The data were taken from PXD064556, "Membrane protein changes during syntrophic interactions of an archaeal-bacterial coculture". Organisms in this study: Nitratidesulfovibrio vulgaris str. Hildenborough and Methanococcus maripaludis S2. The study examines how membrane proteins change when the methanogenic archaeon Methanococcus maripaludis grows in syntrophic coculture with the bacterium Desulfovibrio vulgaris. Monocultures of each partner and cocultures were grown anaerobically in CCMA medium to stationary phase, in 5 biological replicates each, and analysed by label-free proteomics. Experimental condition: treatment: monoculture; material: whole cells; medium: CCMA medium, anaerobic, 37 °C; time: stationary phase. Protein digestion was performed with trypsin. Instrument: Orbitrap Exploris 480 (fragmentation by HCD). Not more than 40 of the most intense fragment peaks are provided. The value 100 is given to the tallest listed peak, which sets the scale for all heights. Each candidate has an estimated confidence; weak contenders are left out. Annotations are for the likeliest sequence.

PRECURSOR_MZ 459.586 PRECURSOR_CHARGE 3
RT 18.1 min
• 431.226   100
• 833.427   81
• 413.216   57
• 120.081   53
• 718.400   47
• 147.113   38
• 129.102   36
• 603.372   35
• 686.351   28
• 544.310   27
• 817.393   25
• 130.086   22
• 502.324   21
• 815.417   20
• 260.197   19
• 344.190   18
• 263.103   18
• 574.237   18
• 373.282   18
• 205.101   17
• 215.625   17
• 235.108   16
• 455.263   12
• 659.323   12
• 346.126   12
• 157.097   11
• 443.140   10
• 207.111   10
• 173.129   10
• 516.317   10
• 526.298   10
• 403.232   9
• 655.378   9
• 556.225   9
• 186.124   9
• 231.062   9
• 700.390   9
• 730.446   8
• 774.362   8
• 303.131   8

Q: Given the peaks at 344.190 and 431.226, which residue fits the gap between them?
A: Subtraction gives 87.036, which matches the residue mass of serine (S) (87.032).

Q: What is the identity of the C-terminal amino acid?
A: K, lysine.

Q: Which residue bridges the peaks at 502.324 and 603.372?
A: Spacing 101.048 -> threonine (T), residue mass 101.048.

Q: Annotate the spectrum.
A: 147.11 = y1; 260.20 = y2; 373.28 = y3; 502.32 = y4; 603.37 = y5; 718.40 = y6; 833.43 = y7; 344.19 = b4; 431.23 = b5; 544.31 = b6; 774.36 = b8; 129.10 = y1-H2O; 130.09 = y1-NH3; 700.39 = y6-H2O; 815.42 = y7-H2O; 413.22 = b5-H2O; 207.11 = b5-H2O++; 526.30 = b6-H2O; 403.23 = a5; 516.32 = a6; 231.06 = int(DD); 303.13 = int(SGAS); 346.13 = int(DTE)

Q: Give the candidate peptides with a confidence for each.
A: KSGASIDDTELIK (confidence 90%)

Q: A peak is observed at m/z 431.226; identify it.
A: The peak at m/z 431.226 belongs to b5, i.e. the first 5 residues (KSGAS), charge 1+.

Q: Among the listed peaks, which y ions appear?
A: y1, y2, y3, y4, y5, y6 and y7.

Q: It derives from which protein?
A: Thermosome subunit (H0S71_04300, A0A7J9S155, Methanococcus maripaludis), residues 198 to 210 (other genes whose proteins hold it: 3).

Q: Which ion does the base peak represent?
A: m/z 431.226 is b5: the first 5 residues (KSGAS), charge 1+.